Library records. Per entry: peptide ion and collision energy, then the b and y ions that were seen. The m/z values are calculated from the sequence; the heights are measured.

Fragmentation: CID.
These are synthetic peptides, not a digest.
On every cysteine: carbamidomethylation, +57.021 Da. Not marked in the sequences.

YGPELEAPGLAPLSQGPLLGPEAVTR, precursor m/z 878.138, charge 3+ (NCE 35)
(1580.80; 300) b16
(1523.77; 300) b15
(1395.72; 200) b14
(1324.72; 100) y13
(1308.68; 500) b13
(1195.60; 200) b12
(1109.63; 900) y11
(1098.55; 4500) b11
(1093.61; 200) y22²⁺
(1052.61; 1100) y10
(1037.07; 300) y21²⁺
(1027.51; 2900) b10
(972.55; 1100) y20²⁺
(955.56; 100) y9
(937.03; 3000) y19²⁺
(859.99; 800) y17²⁺
(857.40; 300) b8
(842.47; 1000) y8
(803.45; 2800) y16²⁺
(767.93; 3301) y15²⁺
(760.35; 3701) b7
(729.39; 10000) y7
(689.31; 1200) b6
(672.37; 1700) y6
(662.86; 200) y13²⁺
(619.35; 200) y12²⁺
(560.27; 200) b5
(555.32; 600) y11²⁺
(526.81; 900) y10²⁺
(447.19; 200) b4
(446.27; 200) y4
(276.17; 100) y2

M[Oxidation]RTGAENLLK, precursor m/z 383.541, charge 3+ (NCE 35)
(889.42; 294) b8
(776.34; 588) b7
(687.40; 588) y6
(662.29; 883) b6
(616.37; 6177) y5
(533.25; 3823) b5
(501.76; 4412) b9²⁺
(487.32; 10000) y4
(462.21; 3530) b4
(445.21; 6470) b8²⁺
(423.24; 883) y8²⁺
(405.19; 1177) b3
(388.67; 588) b7²⁺
(373.28; 4707) y3
(344.21; 2354) y6²⁺
(331.65; 6177) b6²⁺
(308.69; 2354) y5²⁺
(304.14; 2354) b2
(267.13; 4412) b5²⁺
(260.20; 3823) y2
(244.17; 1765) y4²⁺
(231.61; 588) b4²⁺
(147.11; 3235) y1

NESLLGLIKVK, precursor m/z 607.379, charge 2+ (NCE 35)
(1067.65; 2600) b10
(970.67; 7002) y9
(968.58; 300) b9
(883.63; 3000) y8
(840.48; 1200) b8
(770.55; 7402) y7
(727.40; 800) b7
(657.47; 10000) y6
(614.31; 100) b6
(600.44; 1200) y5
(557.29; 1200) b5
(550.36; 1300) y10²⁺
(534.33; 100) b10²⁺
(487.36; 2100) y4
(485.84; 3999) y9²⁺
(484.79; 100) b9²⁺
(444.21; 800) b4
(442.32; 100) y8²⁺
(385.78; 200) y7²⁺
(374.28; 1400) y3
(331.12; 1200) b3
(246.18; 900) y2
(244.09; 2500) b2

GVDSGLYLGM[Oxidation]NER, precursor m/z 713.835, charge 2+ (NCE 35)
(1252.55; 400) b12
(1123.51; 200) b11
(1068.51; 1801) y9
(1011.49; 700) y8
(1009.47; 300) b10
(898.41; 8701) y7
(862.43; 400) b9
(805.41; 2700) b8
(735.35; 4700) y6
(692.33; 2500) b7
(685.32; 7202) y12²⁺
(622.26; 10000) y5
(578.28; 200) y10²⁺
(565.24; 1200) y4
(534.76; 200) y9²⁺
(529.26; 2400) b6
(506.25; 100) y8²⁺
(449.71; 300) y7²⁺
(418.20; 1100) y3
(416.18; 300) b5
(368.18; 100) y6²⁺
(359.16; 1300) b4
(304.16; 300) y2
(272.12; 100) b3

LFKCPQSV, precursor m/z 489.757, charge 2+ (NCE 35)
(865.42; 1500) y7
(861.43; 200) b7
(774.40; 1801) b6
(718.36; 10000) y6
(590.26; 2400) y5
(549.29; 1100) b4
(433.22; 900) y7²⁺
(431.22; 2100) b7²⁺
(430.23; 1100) y4
(389.25; 400) b3
(387.70; 700) b6²⁺
(333.18; 100) y3
(261.16; 2700) b2
(205.12; 900) y2

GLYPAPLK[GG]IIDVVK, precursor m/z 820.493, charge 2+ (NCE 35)
(1306.81; 1300) y11
(1295.74; 100) b11
(1209.76; 300) y10
(1180.71; 100) b10
(1138.72; 1801) y9
(1041.67; 100) y8
(928.58; 300) y7
(735.44; 3899) y12²⁺
(686.44; 300) y6
(653.91; 10000) y11²⁺
(605.38; 200) y10²⁺
(573.36; 200) y5
(569.86; 2400) y9²⁺
(502.27; 200) b5
(460.28; 200) y4
(345.25; 200) y3
(334.18; 100) b3

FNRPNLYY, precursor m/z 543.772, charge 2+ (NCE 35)
(905.46; 4800) b7
(825.43; 300) y6
(742.40; 3101) b6
(669.32; 1000) y5
(629.32; 300) b5
(515.27; 1100) b4
(458.23; 100) y3
(453.24; 10000) b7²⁺
(418.22; 1200) b3
(371.70; 200) b6²⁺
(345.14; 2200) y2
(182.08; 1500) y1

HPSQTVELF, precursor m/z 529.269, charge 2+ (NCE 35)
(892.45; 4399) b8
(823.42; 100) y7
(779.37; 3701) b7
(650.33; 2100) b6
(551.26; 200) b5
(507.28; 400) y4
(450.21; 100) b4
(446.73; 10000) b8²⁺
(408.21; 1200) y3
(390.19; 1500) b7²⁺
(325.67; 100) b6²⁺
(279.17; 1500) y2
(235.12; 200) b2
(166.09; 1500) y1